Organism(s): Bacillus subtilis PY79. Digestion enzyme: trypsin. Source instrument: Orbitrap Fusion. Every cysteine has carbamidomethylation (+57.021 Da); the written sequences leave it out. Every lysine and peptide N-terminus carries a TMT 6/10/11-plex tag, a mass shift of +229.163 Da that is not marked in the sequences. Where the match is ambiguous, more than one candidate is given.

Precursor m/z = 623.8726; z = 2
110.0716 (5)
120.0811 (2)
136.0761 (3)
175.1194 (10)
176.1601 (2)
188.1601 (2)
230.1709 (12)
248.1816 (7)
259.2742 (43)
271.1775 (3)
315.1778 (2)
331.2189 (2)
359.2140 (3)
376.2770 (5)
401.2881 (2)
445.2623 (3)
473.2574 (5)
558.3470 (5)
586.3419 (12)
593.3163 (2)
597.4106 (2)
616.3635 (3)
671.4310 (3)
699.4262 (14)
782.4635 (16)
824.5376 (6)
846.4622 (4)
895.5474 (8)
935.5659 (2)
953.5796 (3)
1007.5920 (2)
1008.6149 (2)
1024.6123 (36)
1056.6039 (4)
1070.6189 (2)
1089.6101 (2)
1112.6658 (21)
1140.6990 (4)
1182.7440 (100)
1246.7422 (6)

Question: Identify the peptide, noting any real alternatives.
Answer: ENLLM(+15.99)LIR
Certainty: 0.99
Next best: none found

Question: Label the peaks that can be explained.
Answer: 175.1194 -> y1+ | 230.1709 -> cleaved tag | 271.1775 -> y2-NH3+ | 331.2189 -> a1+ | 359.2140 -> b1+ | 401.2881 -> y3+ | 445.2623 -> a2+ | 473.2574 -> b2+ | 558.3470 -> a3+ | 586.3419 -> b3+ | 597.4106 -> y5-CH4SO+ | 671.4310 -> a4+ | 699.4262 -> b4+ | 782.4635 -> b5-CH4SO+ | 824.5376 -> y7-CH4SO+ | 846.4622 -> b5+ | 895.5474 -> b6-CH4SO+ | 1246.7422 -> precursor+

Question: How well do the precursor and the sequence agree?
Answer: Calculation gives m/z 623.8732, hence an error of -0.9 ppm.